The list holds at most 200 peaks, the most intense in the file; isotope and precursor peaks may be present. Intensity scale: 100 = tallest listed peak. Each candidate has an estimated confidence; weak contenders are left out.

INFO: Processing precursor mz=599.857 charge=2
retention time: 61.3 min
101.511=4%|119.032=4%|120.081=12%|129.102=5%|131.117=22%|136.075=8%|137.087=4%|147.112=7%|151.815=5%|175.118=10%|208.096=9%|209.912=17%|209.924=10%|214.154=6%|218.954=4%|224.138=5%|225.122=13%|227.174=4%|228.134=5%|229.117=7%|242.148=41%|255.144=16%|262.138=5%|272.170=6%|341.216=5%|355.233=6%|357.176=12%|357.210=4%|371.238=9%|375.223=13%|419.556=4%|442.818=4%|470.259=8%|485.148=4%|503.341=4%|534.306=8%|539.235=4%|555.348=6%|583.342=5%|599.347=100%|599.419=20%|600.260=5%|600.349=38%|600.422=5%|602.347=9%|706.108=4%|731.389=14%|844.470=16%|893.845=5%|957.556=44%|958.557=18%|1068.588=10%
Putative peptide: IQLIENLLDK
Confidence in the match: 99%
Mods: none | Molecular formula: C54H95N13O17 | Monoisotopic mass: 1197.6969 Da | Bonds covered: 7 of 9 | Neutral mass: 1197.699 Da | Stretches of unproven order: I1-Q2, N6-L7
Peak annotations:
mz,ion
129.102,y1-H2O
147.112,y1
214.154,a2
224.138,b2-H2O
225.122,b2-NH3
227.174,internal LI
228.134,internal NL
229.117,internal LD
242.148,b2
262.138,y2
341.216,internal NLL
355.233,b3
357.176,internal IEN
357.210,y3-H2O
375.223,y3
470.259,internal LIEN
534.306,y9-H2O²⁺
602.347,y5
731.389,y6
844.470,y7
957.556,y8
958.557,y8 iso1
1068.588,y9-NH3

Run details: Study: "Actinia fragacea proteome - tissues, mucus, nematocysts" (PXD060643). Derived from Actinia fragacea. Conditions of this sample: extract: SDT buffer protein extract, trypsin digest. The proteins had been digested by trypsin. For these measurements the instrument was Q Exactive HF.